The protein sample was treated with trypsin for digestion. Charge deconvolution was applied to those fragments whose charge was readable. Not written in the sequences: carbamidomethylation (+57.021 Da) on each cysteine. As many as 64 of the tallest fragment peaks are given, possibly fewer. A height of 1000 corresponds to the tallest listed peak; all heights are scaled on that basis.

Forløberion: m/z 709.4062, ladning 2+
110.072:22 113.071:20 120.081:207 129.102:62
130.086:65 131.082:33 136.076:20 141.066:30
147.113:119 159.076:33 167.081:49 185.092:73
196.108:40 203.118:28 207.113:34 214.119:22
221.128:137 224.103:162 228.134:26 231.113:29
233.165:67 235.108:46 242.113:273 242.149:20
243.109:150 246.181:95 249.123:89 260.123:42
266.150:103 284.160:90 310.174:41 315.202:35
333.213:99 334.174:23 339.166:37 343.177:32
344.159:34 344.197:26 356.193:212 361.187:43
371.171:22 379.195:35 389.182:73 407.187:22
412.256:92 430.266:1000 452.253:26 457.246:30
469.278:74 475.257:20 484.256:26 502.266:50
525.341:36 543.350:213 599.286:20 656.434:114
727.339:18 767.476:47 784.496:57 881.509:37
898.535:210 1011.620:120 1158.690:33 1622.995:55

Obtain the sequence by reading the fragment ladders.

Precursor record: m/z 709.4062 | charge 2+ | neutral mass 1416.798 Da.

y ladder, starting at 19.018 for water plus a proton, read from the C-terminus:
y1 147.113: +128.095 = K
y2 246.181: +99.068 = V
y3 333.213: +87.032 = S
y4 430.266: +97.053 = P
y5 543.350: +113.084 = L/I
y6 656.434: +113.084 = L/I
y7 784.496: +128.062 = Q
y8 898.535: +114.039 = N
y9 1011.620: +113.085 = L/I
y10 1158.690: +147.070 = F
The last y ion falls 259.12 short of MH+, which corresponds to maybe C(+57.02) + V, or M + Q; order not shown

We read the b series from the N-terminus, starting from a proton (1.007):
b2 159.076: +158.069 = maybe A + S, or G + T; order not shown
b3 260.123: +101.047 = T

From these steps alone: (158.069 Da)TFLNQLLPSVK. I and L are not distinguished.

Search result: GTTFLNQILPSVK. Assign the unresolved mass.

158.069: GT, 158.069 by calculation
Whole peptide: calculated 1416.798 Da, measured 1416.798.

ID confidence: secure
Fragment matches:
  120.081 imm(F)
  129.102 y1-H2O
  130.086 y1-NH3
  131.082 a2
  141.066 b2-H2O
  147.113 y1
  159.076 b2
  167.081 internal-PS-H2O
  185.092 internal-PS
  221.128 internal-TF-CO
  228.134 internal-LN
  231.113 internal-TF-H2O
  242.113 b3-H2O
  242.149 internal-QI
  243.109 internal-NQ
  246.181 y2
  249.123 internal-TF
  260.123 b3
  266.150 internal-PSV-H2O
  284.160 internal-PSV
  315.202 y3-H2O
  333.213 y3
  356.193 internal-LNQ
  389.182 b4-H2O
  412.256 y4-H2O
  430.266 y4
  469.278 internal-LNQI
  502.266 b5-H2O
  525.341 y5-H2O
  543.350 y5
  656.434 y6
  784.496 y7
  881.509 y8-NH3
  898.535 y8
  1011.620 y9
  1158.690 y10